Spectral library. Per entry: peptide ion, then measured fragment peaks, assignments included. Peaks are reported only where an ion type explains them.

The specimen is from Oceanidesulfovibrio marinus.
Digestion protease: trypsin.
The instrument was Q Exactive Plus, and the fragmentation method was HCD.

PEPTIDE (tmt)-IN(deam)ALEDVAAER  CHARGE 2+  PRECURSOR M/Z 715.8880
102.055:735 "E immonium"; 158.092:1075 "y1-NH3+"; 175.119:10000 "y1+"; 201.087:706 "internal AE"; 230.170:9256 "cleaved tag"; 287.134:1114 "y2-NH3+";
315.259:2521 "a1+"; 343.253:3610 "b1+"; 358.171:1221 "y3-NH3+"; 458.280:5884 "b2+"; 529.319:1381 "b3+"; 545.303:9961 "y5+";
642.400:1451 "b4+"; 660.330:1514 "y6+"; 706.883:1531 "precursor-H2O++"; 771.445:1292 "b5+"; 886.470:7713 "b6+"; 902.456:769 "y8+";
973.494:3705 "y9+"; 985.542:1164 "b7+"; 1056.572:1398 "b8+"; 1088.519:2634 "y10+"; 1127.609:931 "b9+"; 1256.650:1393 "b10+"
Assignment confidence: 0.99

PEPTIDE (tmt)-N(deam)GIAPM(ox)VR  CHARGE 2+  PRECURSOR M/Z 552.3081
158.092:159 "y1-NH3+"; 175.119:961 "y1+"; 230.170:956 "cleaved tag"; 257.160:182 "y2-NH3+"; 274.188:159 "y2+"; 345.196:2852 "b1+";
454.276:102 "y4-CH4SO+"; 487.308:308 "a3+"; 515.302:166 "b3+"; 520.308:10000 "precursor-CH4SO++"; 543.300:146 "precursor-H2O++"; 586.338:796 "b4+";
695.420:1456 "y7-CH4SO+"; 759.418:707 "y7+"; 766.427:147 "b6-CH4SO+"; 830.425:101 "b6+"
Assignment confidence: 0.98

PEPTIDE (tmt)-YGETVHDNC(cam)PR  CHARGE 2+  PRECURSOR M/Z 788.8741
110.072:249 "H immonium"; 112.087:310 "R-NH3 immonium"; 175.119:627 "y1+"; 230.170:3654 "cleaved tag"; 255.145:1349 "y2-NH3+"; 272.172:1436 "y2+";
365.238:988 "a1+"; 393.233:1871 "b1+"; 415.175:285 "y3-NH3+"; 432.202:501 "y3+"; 450.255:532 "b2+"; 458.741:205 "b6++";
516.254:350 "b7++"; 529.220:498 "y4-NH3+"; 546.246:10000 "y4+"; 551.303:363 "a3+"; 573.276:429 "b8++"; 579.298:1870 "b3+";
653.291:991 "b9++"; 661.273:875 "y5+"; 680.346:1203 "b4+"; 751.419:385 "a5+"; 761.404:186 "b5-H2O+"; 779.417:1393 "b5+";
779.869:1406 "precursor-H2O++"; 780.361:2956 "precursor-NH3++"; 781.300:199 "y6-NH3+"; 798.331:1284 "y6+"; 897.403:466 "y7+"; 916.474:727 "b6+";
998.449:1308 "y8+"; 1031.501:4540 "b7+"; 1127.498:216 "y9+"; 1145.545:336 "b8+"; 1184.514:1474 "y10+"; 1305.573:493 "b9+"
Assignment confidence: 0.99

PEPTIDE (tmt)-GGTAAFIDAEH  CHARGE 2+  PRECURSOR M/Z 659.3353
110.071:3180 "H immonium"; 120.081:1078 "F immonium"; 156.077:10000 "y1+"; 230.170:6597 "cleaved tag"; 267.108:1206 "y2-H2O+"; 285.119:970 "y2+";
356.156:912 "y3+"; 471.183:672 "y4+"; 516.297:656 "b4+"; 587.334:2261 "b5+"; 734.402:2320 "b6+"; 847.488:653 "b7+";
962.514:2072 "b8+"; 1033.552:850 "b9+"; 1134.600:414 "a10+"; 1162.590:1449 "b10+"
Assignment confidence: 0.99

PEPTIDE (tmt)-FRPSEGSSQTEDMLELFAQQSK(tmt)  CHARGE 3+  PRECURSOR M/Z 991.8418
120.081:747 "F immonium"; 200.103:454 "internal AQ"; 230.170:2221 "cleaved tag"; 243.133:610 "internal LE"; 261.159:492 "internal LF"; 351.210:1017 "y4-H2O++";
351.703:375 "y4-NH3++"; 376.275:3875 "y1+"; 423.735:382 "b5++"; 463.307:6148 "y2+"; 533.339:406 "b2+"; 574.339:755 "y3-NH3+";
591.366:5115 "y3+"; 603.308:508 "b9++"; 653.828:389 "b10++"; 702.396:1292 "y4-NH3+"; 718.357:965 "b11++"; 719.424:4142 "y4+";
767.355:368 "b12-NH3++"; 773.434:546 "y5-NH3+"; 775.867:8273 "b12++"; 790.461:6437 "y5+"; 841.388:4416 "b13++"; 897.930:3373 "b14++";
920.504:636 "y6-NH3+"; 937.530:4908 "y6+"; 953.943:535 "b15-NH3++"; 962.451:10000 "b15++"; 985.835:671 "precursor-H2O+++"; 1018.994:4803 "b16++";
1050.614:1949 "y7+"; 1092.529:1894 "b17++"; 1128.047:1339 "b18++"; 1179.658:1508 "y8+"; 1192.076:772 "b19++"; 1256.102:512 "b20++";
1292.741:528 "y9+"; 1550.727:493 "b12+"; 1923.884:414 "b15+"
Assignment confidence: 0.99